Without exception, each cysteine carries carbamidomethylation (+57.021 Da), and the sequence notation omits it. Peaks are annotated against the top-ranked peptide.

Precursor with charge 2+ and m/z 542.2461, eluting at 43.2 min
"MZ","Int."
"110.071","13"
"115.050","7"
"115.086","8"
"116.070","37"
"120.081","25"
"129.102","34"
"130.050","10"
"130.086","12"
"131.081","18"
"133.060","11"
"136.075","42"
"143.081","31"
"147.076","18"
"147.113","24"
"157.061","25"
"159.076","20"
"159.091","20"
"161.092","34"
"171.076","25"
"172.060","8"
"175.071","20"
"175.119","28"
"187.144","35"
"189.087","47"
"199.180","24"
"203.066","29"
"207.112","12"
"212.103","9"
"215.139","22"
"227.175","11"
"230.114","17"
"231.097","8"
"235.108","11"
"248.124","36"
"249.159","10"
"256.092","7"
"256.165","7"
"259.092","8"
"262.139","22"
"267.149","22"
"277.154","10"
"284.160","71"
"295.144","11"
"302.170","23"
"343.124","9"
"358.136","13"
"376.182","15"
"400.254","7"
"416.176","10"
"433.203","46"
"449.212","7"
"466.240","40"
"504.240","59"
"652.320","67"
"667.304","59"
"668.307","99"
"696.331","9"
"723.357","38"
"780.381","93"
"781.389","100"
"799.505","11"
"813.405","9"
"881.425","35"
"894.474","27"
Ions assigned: 175.119 [y1], 466.240 [y3], 652.320 [y4], 723.357 [y5], 780.381 [y6], 881.425 [y7], 203.066 [b2], 449.212 [y3-NH3], 343.124 [b4-H2O], 175.071 [a2], 212.103 [internal TGA-H2O], 230.114 [internal TGA], 136.075 [imm Y], 159.091 [imm W]
Best match: SDTGAWYQR
Assignment confidence: very high
PTMs: none
Formula: C47H66N14O16
Calculated monoisotopic mass: 1082.4781 Da
Mass error: -0.4 ppm
Matched intensity: 27%
Bond coverage: 6 of 8
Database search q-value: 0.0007
Source protein: Synaptic vesicle glycoprotein 2A (SV2A, Q29397)
Precursor neutral mass: 1082.478 Da

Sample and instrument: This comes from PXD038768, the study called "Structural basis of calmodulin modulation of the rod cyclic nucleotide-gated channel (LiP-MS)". Sampled organism(s): Bos taurus. The digestion used trypsin. Fragmentation by HCD; spectra measured on Orbitrap Exploris 480.